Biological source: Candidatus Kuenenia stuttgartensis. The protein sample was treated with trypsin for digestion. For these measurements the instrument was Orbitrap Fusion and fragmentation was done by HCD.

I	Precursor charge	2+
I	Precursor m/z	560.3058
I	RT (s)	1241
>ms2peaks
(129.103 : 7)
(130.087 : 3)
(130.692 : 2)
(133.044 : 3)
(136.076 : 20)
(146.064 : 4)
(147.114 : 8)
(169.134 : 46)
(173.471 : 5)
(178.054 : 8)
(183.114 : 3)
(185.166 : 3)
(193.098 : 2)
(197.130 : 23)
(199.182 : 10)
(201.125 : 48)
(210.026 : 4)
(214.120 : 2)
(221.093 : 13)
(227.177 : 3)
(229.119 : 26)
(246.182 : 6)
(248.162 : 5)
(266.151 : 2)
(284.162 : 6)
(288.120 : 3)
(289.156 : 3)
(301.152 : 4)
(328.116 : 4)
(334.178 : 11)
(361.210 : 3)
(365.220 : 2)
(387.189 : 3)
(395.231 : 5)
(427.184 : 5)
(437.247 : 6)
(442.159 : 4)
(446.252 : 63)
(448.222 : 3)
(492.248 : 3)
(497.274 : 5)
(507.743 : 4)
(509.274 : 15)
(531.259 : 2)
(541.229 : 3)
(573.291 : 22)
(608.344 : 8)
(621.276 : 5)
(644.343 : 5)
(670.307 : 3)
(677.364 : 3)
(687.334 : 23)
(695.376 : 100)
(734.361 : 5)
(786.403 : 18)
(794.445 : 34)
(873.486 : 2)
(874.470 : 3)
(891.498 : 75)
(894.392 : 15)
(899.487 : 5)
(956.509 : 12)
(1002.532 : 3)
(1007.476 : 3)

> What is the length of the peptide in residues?
10 residues long.

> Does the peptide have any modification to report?
No.

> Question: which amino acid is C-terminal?
Lysine, K.

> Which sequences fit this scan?
VEPVSVNFTK 99%

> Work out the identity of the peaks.
m/z 695.376: y6
m/z 891.498: y8
m/z 446.252: y8²⁺
m/z 201.125: a2
m/z 169.134: internal-PV-CO
m/z 794.445: y7
m/z 229.119: b2
m/z 197.130: internal-PV
m/z 509.274: y4
m/z 608.344: y5
m/z 147.114: y1
m/z 129.103: y1-H2O
m/z 437.247: y8-H2O²⁺
m/z 284.162: internal-PVS
m/z 248.162: y2
m/z 395.231: y3
m/z 497.274: internal-PVSVN
m/z 301.152: internal-SVN
m/z 448.222: internal-SVNF
m/z 130.087: y1-NH3
m/z 874.470: y8-NH3
m/z 492.248: y4-NH3
m/z 677.364: y6-H2O
m/z 1002.532: y9-H2O
m/z 873.486: y8-H2O
m/z 214.120: internal-VN
m/z 266.151: internal-PVS-H2O
Likely interfering peptide: YGLVNPDDVK/2 at m/z 560.29, with b2 221.093, y2 246.182, b3 334.178, y3 361.210, y5 573.291, b6 644.343, y6 687.334, y7 786.403, y8 899.487, y9 956.509